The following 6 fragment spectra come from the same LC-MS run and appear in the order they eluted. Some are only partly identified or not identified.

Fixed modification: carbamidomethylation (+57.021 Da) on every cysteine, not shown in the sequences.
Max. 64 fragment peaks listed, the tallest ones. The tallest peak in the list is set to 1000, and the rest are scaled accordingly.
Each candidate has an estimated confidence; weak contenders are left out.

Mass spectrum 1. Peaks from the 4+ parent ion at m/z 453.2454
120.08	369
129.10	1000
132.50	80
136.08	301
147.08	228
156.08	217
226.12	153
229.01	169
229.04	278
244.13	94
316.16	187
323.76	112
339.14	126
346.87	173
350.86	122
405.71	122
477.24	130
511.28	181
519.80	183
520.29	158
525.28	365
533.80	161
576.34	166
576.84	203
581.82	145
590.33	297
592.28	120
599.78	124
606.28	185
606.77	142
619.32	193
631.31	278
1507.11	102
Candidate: KDRFYRSILPGDKTN
How sure: fairly high, 90%
Precursor mass error: -0.5 ppm | Bond coverage: 3 of 14 | Measured neutral mass: 1808.952 Da
Peak annotations:
F immonium	120.08
Y immonium	136.08
b(2)-H2O	226.12
b(2)	244.13
y(6)^2	316.16
internal YRSI	520.29
b(8)-NH3^2	525.28
b(8)^2	533.80
b(9)-NH3^2	581.82
b(9)^2	590.33
y(6)	631.31

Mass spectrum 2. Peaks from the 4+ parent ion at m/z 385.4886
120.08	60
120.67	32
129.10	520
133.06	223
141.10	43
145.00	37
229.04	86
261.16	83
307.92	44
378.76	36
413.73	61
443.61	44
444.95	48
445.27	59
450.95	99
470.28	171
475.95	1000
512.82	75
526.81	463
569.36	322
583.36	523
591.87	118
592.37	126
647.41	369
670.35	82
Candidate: unknown
Measured neutral mass: 1537.925 Da

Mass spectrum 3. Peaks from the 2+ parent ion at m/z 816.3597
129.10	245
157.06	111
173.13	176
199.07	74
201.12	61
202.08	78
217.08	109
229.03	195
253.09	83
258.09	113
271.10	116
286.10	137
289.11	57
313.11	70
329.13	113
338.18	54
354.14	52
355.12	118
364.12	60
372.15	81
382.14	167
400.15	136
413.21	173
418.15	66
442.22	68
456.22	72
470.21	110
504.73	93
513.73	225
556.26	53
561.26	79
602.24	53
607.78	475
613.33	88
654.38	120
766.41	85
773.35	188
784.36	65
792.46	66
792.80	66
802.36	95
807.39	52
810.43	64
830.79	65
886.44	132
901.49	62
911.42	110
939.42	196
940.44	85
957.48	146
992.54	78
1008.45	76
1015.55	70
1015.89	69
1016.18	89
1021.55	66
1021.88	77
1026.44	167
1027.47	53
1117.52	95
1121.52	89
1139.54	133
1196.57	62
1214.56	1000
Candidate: none found
Measured neutral mass: 1630.705 Da

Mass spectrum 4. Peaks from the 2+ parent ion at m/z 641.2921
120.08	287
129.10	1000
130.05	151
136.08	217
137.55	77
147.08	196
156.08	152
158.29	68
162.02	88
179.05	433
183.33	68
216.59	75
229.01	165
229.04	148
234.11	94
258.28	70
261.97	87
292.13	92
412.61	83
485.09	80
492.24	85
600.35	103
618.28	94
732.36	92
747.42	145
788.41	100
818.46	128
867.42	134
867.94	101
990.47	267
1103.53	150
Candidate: KGFNDGLEELC
How sure: fairly high, 90%
Precursor mass error: -0.8 ppm | Bond coverage: 3 of 10 | Measured neutral mass: 1280.570 Da
Peak annotations:
F immonium	120.08
y(1)	179.05
y(2)	292.13
b(7)	732.36
b(10)	1103.53

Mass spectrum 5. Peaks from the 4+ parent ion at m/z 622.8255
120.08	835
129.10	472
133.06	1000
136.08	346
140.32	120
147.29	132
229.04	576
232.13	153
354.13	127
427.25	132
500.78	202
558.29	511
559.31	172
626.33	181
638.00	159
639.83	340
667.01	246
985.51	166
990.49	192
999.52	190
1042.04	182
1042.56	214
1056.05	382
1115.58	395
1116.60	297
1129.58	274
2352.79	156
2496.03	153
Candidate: unidentified
Measured neutral mass: 2487.273 Da

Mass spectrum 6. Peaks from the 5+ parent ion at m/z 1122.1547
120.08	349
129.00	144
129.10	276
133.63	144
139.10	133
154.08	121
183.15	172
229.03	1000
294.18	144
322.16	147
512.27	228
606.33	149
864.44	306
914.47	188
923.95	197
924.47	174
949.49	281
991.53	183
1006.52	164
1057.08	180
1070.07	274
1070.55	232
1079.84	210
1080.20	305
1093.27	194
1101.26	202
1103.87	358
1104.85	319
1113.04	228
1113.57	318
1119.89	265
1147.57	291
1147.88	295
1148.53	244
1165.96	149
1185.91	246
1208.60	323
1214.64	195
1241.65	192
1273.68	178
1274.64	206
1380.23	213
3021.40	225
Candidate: no reliable match
Measured neutral mass: 5605.737 Da

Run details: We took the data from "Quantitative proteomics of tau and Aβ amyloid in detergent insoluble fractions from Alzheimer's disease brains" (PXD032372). The analysed material came from Homo sapiens. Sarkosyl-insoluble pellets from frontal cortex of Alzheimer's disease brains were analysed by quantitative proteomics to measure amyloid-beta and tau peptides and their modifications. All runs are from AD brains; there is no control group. Sample conditions: material: frontal cortex; clinical group: Alzheimer's disease. The digesting enzyme was Lys-N. Note that the data were acquired on Orbitrap Eclipse with HCD fragmentation.